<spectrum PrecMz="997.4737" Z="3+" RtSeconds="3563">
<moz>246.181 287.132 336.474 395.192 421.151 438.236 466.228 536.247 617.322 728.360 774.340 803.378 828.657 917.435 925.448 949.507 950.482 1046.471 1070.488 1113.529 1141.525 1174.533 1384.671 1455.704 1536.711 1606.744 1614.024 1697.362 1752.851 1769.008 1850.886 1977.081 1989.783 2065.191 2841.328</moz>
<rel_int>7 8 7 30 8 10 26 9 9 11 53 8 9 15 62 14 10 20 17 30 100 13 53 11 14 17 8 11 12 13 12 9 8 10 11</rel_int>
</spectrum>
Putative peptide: FPEREDPQAAPPAEAPIQENGEANGEVK
Estimated probability: 90%
Runners-up: none found
Backbone bonds with an ion: 12 of 27
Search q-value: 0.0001
From protein: Vigilin (HDLBP, A0A671VJ82)
Location: 913-940
Organism: Sparus aurata
Observed mass: 2989.399 Da
Residues whose order the peaks leave open: F1-D6, P7-A9, P12-E14, P16-I17, G21-E22, A23-E26, V27-K28
Explained peaks: 246.181 y2, 395.192 int PPAE, 466.228 int PPAEA, 617.322 y6, 728.360 y14²⁺, 774.340 b6, 803.378 y8, 917.435 y9, 925.448 y18²⁺, 1046.471 y10, 1070.488 b9, 1113.529 a10, 1141.525 b10, 1174.533 y11, 1384.671 y13, 1455.704 y14, 1606.744 b15, 1752.851 y17

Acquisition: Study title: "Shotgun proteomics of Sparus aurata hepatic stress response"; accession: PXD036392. Sample: Sparus aurata. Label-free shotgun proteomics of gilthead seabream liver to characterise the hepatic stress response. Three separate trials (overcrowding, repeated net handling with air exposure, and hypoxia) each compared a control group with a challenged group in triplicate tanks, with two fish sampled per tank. Experimental condition: material: liver; trial: overcrowding; time: 54 days. The protein sample was treated with trypsin for digestion. Run on Q Exactive.